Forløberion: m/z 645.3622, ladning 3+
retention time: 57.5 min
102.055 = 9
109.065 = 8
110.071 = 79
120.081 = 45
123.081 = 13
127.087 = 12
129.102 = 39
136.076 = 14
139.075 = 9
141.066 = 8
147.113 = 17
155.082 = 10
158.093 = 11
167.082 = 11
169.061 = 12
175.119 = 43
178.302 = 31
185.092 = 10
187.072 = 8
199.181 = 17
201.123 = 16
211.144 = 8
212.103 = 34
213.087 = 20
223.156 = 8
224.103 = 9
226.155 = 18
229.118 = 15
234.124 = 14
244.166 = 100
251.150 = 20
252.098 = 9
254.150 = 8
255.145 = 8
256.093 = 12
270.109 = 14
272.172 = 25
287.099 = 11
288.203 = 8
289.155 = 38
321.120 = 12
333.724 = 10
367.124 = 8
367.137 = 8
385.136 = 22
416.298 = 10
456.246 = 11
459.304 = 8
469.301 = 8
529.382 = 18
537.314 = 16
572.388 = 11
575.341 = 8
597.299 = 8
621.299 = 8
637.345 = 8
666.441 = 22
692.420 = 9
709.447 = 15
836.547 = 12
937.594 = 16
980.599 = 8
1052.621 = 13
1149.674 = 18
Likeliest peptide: no peptide assigned
Precursor neutral mass: 1933.065 Da

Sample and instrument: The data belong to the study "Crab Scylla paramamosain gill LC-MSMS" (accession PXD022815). Organism of origin: Scylla paramamosain. Protease: trypsin. The instrument was Orbitrap Fusion Lumos, and the fragmentation method was HCD.